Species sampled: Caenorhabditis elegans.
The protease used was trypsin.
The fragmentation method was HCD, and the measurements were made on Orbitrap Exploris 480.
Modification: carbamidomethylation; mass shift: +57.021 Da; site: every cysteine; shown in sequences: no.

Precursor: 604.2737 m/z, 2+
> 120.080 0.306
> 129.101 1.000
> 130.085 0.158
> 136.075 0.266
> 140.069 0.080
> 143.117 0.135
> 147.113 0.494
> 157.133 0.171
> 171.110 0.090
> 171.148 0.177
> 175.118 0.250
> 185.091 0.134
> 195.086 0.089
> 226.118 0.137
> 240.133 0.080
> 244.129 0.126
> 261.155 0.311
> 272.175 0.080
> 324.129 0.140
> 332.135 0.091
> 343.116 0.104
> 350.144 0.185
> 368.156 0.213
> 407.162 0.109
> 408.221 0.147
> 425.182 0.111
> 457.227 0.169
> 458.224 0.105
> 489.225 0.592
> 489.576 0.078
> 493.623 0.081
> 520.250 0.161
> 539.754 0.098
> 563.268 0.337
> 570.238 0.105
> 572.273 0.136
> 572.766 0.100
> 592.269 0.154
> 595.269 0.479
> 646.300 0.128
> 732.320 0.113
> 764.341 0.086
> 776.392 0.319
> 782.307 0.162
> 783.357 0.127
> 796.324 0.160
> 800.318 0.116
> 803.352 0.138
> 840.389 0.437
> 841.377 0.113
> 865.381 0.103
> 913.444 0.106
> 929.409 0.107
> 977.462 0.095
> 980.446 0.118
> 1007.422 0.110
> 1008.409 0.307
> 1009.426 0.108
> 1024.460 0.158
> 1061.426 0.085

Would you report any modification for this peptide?
Reportable modification: yes; oxidation on M6.

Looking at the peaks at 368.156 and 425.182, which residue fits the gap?
A difference of 57.026 is observed; it matches glycine (G), residue mass 57.021.

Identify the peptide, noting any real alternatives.
1) ETHGLM(ox)DFNK (prob. 99%)

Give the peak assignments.
147.113  y1
261.155  y2
408.221  y3
783.357  y6
840.389  y7
977.462  y8
489.225  y8++
539.754  y9++
368.156  b3
425.182  b4
800.318  b7
1061.426  b9
129.101  y1-H2O
130.085  y1-NH3
244.129  y2-NH3
776.392  y7-CH4SO
913.444  y8-CH4SO
457.227  y8-CH4SO++
350.144  b3-H2O
407.162  b4-H2O
520.250  b5-H2O
782.307  b7-H2O
572.273  prec-CH4SO++
595.269  prec-H2O++
143.117  internal GL-CO
171.110  internal GL
195.086  internal HG
120.080  imm. F

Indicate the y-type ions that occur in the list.
y1, y2, y3, y6, y7, y8 and y9.

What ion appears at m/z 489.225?
m/z 489.225 is labelled y8++, which refers to the last 8 residues (HGLMDFNK), charge 2+.

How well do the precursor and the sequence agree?
The calculated value is m/z 604.2742, and the resulting error is -0.9 ppm.

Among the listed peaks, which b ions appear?
b3, b4, b7 and b9.